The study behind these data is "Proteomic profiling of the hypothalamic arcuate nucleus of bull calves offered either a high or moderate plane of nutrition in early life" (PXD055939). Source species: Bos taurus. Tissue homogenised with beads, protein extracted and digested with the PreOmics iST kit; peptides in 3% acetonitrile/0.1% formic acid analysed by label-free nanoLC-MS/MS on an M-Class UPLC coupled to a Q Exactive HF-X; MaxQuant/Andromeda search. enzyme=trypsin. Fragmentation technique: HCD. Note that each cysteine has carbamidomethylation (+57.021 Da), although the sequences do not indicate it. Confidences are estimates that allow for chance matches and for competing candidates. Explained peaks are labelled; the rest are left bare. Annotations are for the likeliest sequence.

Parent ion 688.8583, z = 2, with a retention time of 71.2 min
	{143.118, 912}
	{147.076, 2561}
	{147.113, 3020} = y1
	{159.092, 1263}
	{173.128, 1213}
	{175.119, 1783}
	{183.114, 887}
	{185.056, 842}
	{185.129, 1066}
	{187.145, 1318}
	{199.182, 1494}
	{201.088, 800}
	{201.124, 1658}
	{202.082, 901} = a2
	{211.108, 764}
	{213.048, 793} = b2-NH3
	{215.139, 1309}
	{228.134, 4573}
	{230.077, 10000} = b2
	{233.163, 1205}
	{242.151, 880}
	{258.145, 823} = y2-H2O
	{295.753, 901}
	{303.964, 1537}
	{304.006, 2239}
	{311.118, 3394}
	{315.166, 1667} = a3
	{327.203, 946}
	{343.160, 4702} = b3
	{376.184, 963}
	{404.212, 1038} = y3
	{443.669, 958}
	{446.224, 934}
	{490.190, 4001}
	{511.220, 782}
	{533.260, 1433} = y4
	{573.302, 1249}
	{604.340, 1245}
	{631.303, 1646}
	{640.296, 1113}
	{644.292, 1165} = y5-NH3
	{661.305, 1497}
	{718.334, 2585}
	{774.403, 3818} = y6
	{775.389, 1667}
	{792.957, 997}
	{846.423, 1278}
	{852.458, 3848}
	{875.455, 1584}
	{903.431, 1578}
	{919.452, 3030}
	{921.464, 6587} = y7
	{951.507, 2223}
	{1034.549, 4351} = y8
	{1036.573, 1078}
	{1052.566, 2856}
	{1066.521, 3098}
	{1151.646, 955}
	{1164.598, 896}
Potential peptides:
* DNILFLQEQEK: secure
Mods: none | Elemental formula: C61H97N15O21 | Bonds covered: 7 of 10 | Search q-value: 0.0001 | Source protein: Ubiquitin specific peptidase 35 (USP35, A0AAA9SJC0) | Location: 1031-1041 | Protein's organism: Bos taurus